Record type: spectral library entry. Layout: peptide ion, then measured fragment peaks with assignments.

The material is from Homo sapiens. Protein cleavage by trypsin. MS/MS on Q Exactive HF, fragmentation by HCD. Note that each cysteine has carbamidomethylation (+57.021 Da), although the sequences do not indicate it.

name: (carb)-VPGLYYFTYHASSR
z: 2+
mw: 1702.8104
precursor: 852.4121
mzs: [120.0804,129.1017,136.0750,155.0807,159.0907,175.1182,201.1226,203.1187,240.1688,249.1584,262.1492,268.1641,297.1549,299.1375,327.1295,349.1820,403.2321,420.2186,431.2271,557.2774,566.2951,594.2891,647.7917,704.3299,713.3626,720.3375,732.8457,741.3564,772.3642,781.3711,821.3851,830.9069,968.2161,968.4492,1131.5168,1142.5336,1294.5802,1407.6530,1464.6819,1561.7455]
intensities: [36,12,41,61,11,21,7,7,16,6,6,74,7,13,7,11,36,20,32,28,22,17,15,9,7,31,10,8,12,98,58,9,8,92,100,8,67,7,14,7]
ann: ["imm F",null,"imm Y","internal PG",null,"y1",null,null,null,null,"y2","internal PGL","b3","internal YY-CO","internal YY","y3",null,"y4","internal PGLY","y5",null,"internal PGLYY","y10++","y11++",null,"y6","y12++","internal PGLYYF","y13-H2O++","y13++","y7",null,null,"y8","y9",null,"y10","y11","y12","y13"]
Confidence: 0.85

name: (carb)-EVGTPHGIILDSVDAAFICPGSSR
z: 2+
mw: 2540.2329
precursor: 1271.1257
mzs: [173.0561,175.1192,207.1243,235.1192,272.1243,292.1400,329.1459,405.2241,486.2293,503.2572,518.3085,663.2859,721.3276,746.4197,776.3685,791.3989,834.4108,923.4404,947.4941,994.4786,1012.9961,1047.5378,1048.0261,1056.5317,1065.5138,1176.6011,1180.5411,1185.6010,1240.6188,1249.6274,1262.6206,1279.6096,1366.6427,1481.6716,1594.7565,1707.8402,1820.9232,1877.9574,1879.9178,2113.0466]
intensities: [18,19,36,56,19,27,30,33,15,90,23,83,29,19,28,17,33,43,21,26,18,18,15,56,100,15,42,22,18,35,36,18,88,49,64,70,16,51,23,18]
ann: ["b1","y1","internal PH-CO","internal PH","b2","internal PHG","b3","internal PHGI","y5-NH3","y5","internal PHGII","y6","b7",null,"y7",null,"b8","y8","b9","y9",null,null,"y20-NH3++","y20++","y10",null,"y11",null,null,null,null,"y12","y13","y14","y15","y16","y17","y18",null,null]
Confidence: 0.90